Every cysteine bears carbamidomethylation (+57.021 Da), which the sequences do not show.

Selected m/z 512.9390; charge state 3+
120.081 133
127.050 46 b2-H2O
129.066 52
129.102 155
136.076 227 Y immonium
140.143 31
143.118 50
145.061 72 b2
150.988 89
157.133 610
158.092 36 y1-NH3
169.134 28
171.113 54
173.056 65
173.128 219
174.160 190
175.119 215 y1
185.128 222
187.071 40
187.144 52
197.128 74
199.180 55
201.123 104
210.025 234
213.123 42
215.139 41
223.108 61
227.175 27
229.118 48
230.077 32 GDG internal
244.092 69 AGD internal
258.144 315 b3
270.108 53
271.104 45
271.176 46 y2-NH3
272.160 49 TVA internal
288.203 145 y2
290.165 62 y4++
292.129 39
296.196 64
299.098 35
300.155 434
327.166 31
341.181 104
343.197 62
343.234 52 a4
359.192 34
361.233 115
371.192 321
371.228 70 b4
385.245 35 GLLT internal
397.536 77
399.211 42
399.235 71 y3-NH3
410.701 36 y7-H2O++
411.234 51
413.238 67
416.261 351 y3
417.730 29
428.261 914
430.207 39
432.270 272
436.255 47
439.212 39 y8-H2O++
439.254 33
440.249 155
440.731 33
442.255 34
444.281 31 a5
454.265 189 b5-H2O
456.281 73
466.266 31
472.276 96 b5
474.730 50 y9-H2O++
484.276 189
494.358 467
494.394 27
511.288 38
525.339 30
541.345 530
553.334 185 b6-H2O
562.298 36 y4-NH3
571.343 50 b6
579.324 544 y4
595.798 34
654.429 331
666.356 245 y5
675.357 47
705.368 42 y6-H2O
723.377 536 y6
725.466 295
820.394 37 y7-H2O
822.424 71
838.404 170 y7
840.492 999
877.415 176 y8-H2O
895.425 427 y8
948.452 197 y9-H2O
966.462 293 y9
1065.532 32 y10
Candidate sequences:
#1 SGLLTVAGDGSYQLR - 99%
Formula: C66H109N19O23 | Calculated monoisotopic mass: 1535.7944 Da | Error: +0.5 ppm | Bonds covered: 13 of 14 | Residues the ladder does not order: S1-G2

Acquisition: Digestion: trypsin. Tandem mass spectra were obtained on Q Exactive HF.